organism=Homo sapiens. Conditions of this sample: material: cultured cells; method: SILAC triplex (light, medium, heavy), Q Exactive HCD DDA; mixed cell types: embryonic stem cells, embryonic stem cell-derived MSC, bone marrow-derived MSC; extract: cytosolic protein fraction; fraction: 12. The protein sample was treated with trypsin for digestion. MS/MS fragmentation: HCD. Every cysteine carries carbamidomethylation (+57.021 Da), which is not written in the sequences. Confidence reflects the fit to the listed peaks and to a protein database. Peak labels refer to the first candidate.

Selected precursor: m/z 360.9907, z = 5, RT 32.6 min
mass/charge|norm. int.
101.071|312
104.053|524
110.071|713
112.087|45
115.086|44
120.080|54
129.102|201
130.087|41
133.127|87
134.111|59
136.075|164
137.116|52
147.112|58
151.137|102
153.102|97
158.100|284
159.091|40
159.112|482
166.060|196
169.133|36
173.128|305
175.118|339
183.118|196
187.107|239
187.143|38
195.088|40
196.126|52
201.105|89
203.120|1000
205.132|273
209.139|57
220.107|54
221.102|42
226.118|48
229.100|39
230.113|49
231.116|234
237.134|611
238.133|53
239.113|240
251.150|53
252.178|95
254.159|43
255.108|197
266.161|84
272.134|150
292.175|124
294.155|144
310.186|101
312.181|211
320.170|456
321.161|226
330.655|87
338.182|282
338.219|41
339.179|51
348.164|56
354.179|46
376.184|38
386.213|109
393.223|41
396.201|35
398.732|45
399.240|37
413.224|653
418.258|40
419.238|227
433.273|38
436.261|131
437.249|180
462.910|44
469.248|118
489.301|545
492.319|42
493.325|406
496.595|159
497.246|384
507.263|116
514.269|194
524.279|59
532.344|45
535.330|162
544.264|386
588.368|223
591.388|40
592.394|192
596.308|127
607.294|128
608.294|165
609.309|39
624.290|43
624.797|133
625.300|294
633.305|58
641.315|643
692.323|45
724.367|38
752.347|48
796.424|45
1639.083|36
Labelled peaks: y1 = 175.118; y2 = 312.181; y3 = 413.224; y4 = 544.264; y5 = 641.315; y5 2+ = 321.161; y10 2+ = 633.305; b2 = 237.134; b3 = 338.182; b4 = 437.249; y3-NH3 = 396.201; y5-NH3 = 624.290; y6-NH3 = 752.347; y6-H2O 2+ = 376.184; y10-NH3 2+ = 624.797; b3-H2O = 320.170; b4-H2O = 419.238; a2 = 209.139; a3 = 310.186; int PQQ = 354.179; int DRPQ = 497.246; imm. Q = 101.071; imm. M = 104.053; imm. H = 110.071; imm. R-NH3 = 112.087
Leading candidate: VHTVVDRPQQPMTHR - 99%
Elemental formula: C76H125N27O22S; Monoisotopic mass: 1799.9213 Da; Precursor error: -2.3 ppm; Backbone bonds with an ion: 9 of 14; Protein match: BAG family molecular chaperone regulator 3 (BAG3, O95817); Location: 295-309; Protein's organism: Homo sapiens; Precursor neutral mass: 1799.917 Da; Residues whose order the peaks leave open: V1-H2, D6-Q10